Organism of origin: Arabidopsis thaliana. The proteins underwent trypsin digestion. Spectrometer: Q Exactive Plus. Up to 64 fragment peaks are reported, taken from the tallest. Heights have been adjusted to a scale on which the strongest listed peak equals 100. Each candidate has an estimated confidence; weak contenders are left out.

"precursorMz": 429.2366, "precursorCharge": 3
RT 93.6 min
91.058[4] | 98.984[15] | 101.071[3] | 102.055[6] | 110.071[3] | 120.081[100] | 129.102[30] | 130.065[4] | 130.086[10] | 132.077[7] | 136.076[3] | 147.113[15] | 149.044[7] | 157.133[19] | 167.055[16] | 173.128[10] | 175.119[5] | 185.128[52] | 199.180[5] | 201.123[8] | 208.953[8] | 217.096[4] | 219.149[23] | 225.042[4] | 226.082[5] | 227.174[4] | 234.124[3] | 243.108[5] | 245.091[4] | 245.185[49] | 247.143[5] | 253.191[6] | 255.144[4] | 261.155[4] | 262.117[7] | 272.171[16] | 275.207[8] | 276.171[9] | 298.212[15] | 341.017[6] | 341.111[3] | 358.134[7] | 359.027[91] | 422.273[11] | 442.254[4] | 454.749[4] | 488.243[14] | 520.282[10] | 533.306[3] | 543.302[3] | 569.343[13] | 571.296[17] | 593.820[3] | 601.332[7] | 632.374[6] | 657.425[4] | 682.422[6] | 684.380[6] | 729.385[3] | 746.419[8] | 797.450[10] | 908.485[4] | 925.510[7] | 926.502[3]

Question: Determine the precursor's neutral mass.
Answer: The calculation (m/z − 1.00728) × 3 returns 1284.688 Da.

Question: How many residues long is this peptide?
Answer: Number of residues: 10.

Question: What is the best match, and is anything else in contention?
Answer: VFNQDLFFKK, probability 99%

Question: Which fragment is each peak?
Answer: imm Q (101.071), imm F (120.081), y_1-H2O (129.102), y_1-NH3 (130.086), y_1 (147.113), a_2 (219.149), b_2 (247.143), y_2 (275.207), internal NQD (358.134), y_3 (422.273), y_7-NH3^2 (454.749), y_8^2 (520.282), y_4 (569.343), y_9^2 (593.820), y_5 (682.422), y_6 (797.450), y_7-NH3 (908.485), y_7 (925.510)